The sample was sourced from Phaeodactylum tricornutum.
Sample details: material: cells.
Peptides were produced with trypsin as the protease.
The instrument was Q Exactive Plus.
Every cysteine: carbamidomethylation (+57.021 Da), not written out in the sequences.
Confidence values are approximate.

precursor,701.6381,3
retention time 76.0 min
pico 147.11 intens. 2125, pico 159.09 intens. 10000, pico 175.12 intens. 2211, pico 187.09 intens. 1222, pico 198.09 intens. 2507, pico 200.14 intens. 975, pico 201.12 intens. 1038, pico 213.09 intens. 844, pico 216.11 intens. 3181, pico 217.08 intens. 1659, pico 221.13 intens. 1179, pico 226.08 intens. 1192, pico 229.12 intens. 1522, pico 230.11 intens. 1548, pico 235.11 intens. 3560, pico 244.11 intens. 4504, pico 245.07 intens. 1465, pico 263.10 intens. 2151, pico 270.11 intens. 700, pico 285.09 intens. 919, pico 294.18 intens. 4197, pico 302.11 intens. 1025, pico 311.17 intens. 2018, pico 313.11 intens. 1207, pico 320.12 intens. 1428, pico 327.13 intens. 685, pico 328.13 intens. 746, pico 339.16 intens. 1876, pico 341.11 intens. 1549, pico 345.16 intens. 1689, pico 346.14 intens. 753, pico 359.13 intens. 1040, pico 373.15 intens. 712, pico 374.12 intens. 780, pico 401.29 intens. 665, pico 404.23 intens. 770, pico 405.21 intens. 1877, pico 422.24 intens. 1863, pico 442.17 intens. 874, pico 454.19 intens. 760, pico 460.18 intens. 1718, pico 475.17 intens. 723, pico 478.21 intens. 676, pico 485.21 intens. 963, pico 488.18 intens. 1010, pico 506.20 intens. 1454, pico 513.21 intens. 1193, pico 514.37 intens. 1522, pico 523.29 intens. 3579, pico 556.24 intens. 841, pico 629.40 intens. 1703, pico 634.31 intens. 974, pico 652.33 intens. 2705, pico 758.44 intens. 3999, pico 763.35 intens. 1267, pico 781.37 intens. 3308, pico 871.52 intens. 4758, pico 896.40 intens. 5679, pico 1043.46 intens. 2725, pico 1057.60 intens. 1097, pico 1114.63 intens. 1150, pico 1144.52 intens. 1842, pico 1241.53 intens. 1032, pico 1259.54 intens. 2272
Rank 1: N(-nh3)GAIDFGWDTFDEETQFK - 70%
Precursor neutral mass: 2101.892 Da
Fragment matches: 159.09 (imm(W)), 896.40 (y7), 244.11 (int(GW)), 294.18 (y2), 523.29 (y4), 235.11 (int(DF-28)), 781.37 (y6), 216.11 (int(GW-28)), 1043.46 (y8), 652.33 (y5), 198.09 (a3), 1259.54 (y10), 263.10 (int(DF)), 147.11 (y1), 311.17 (a4), 405.21 (y3-17), 339.16 (b4), 422.24 (y3), 1144.52 (y9), 460.18 (int(GWDT)), 217.08 (int(DT)), 230.11 (int(TQ)), 229.12 (int(ID)), 245.07 (int(DE)), 506.20 (int(DFGW)), 320.12 (int(DFG)), 763.35 (y6-18), 226.08 (b3), 201.12 (int(ID-28)), 1241.53 (y10-18), 302.11 (int(WD)), 634.31 (y5-18), 374.12 (int(DEE)), 404.23 (y3-18), 454.19 (b5)